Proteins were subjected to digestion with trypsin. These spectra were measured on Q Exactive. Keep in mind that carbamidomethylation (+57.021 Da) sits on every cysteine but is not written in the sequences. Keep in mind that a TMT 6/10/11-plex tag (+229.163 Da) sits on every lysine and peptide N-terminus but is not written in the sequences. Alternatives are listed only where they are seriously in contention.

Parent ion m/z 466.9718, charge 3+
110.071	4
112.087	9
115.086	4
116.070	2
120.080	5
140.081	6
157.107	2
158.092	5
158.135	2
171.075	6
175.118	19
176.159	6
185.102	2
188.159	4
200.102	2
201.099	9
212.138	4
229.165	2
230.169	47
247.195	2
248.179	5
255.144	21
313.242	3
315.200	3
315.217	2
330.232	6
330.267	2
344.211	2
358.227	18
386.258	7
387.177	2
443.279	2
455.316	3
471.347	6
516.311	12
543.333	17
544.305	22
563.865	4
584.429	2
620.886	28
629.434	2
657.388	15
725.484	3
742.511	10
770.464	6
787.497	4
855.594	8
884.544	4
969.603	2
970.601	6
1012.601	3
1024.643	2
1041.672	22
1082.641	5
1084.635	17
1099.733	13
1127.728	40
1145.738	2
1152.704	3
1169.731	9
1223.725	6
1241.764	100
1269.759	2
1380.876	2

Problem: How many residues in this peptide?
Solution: A total of 7 residues.

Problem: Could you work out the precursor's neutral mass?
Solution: Evaluating 3 × (m/z − 1.00728) gives 1397.894 Da.

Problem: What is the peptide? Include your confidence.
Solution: QWLLKPR
Reliability: secure

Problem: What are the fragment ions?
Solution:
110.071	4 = ?
112.087	9 = immonium R-NH3
115.086	4 = ?
116.070	2 = ?
120.080	5 = ?
140.081	6 = ?
157.107	2 = y1-H2O
158.092	5 = y1-NH3
158.135	2 = ?
171.075	6 = ?
175.118	19 = y1
176.159	6 = ?
185.102	2 = ?
188.159	4 = ?
200.102	2 = ?
201.099	9 = ?
212.138	4 = ?
229.165	2 = ?
230.169	47 = whole tag
247.195	2 = ?
248.179	5 = ?
255.144	21 = y2-NH3
313.242	3 = ?
315.200	3 = ?
315.217	2 = y3^2
330.232	6 = a1
330.267	2 = ?
344.211	2 = ?
358.227	18 = b1
386.258	7 = ?
387.177	2 = ?
443.279	2 = ?
455.316	3 = ?
471.347	6 = ?
516.311	12 = a2
543.333	17 = ?
544.305	22 = b2
563.865	4 = ?
584.429	2 = internal-LLK
620.886	28 = ?
629.434	2 = ?
657.388	15 = b3
725.484	3 = y4-NH3
742.511	10 = y4
770.464	6 = ?
787.497	4 = ?
855.594	8 = y5
884.544	4 = ?
969.603	2 = ?
970.601	6 = ?
1012.601	3 = ?
1024.643	2 = y6-NH3
1041.672	22 = y6
1082.641	5 = ?
1084.635	17 = ?
1099.733	13 = a5
1127.728	40 = b5
1145.738	2 = ?
1152.704	3 = ?
1169.731	9 = ?
1223.725	6 = ?
1241.764	100 = ?
1269.759	2 = ?
1380.876	2 = ?

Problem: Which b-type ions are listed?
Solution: b1, b2, b3 and b5.

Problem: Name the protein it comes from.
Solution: FERM domain-containing protein (NEMVEDRAFT_v1g212713, A7SIB3), residues 62 to 68.